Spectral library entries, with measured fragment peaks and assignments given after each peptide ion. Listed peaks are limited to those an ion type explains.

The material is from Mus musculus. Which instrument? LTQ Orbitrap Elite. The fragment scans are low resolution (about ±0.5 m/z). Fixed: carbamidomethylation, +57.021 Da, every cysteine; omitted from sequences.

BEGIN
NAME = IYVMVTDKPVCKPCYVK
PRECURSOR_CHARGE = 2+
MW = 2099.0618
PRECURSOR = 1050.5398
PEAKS
507.50; 0.151 b4 | 569.29; 0.121 y4 | 578.38; 0.188 a5 | 606.35; 0.137 b5 | 666.41; 0.202 y5 | 794.64; 0.175 y6 | 912.79; 0.226 y15++ | 950.86; 0.236 b8 | 954.73; 0.273 y7 | 994.44; 0.195 y16++ |
1030.79; 0.188 b9-NH3 | 1041.54; 0.159 p-H2O++ | 1150.66; 1.000 y9 | 1151.69; 0.785 y9 iso1 | 1278.93; 0.861 y10 | 1279.92; 0.567 y10 iso1 | 1434.91; 0.561 b12 | 1436.03; 0.121 b12 iso1 | 1494.93; 0.761 y12 | 1496.10; 0.188 y12 iso1 |
1593.80; 0.265 y13 | 1594.90; 0.254 y13 iso1
END
Conf.: 0.99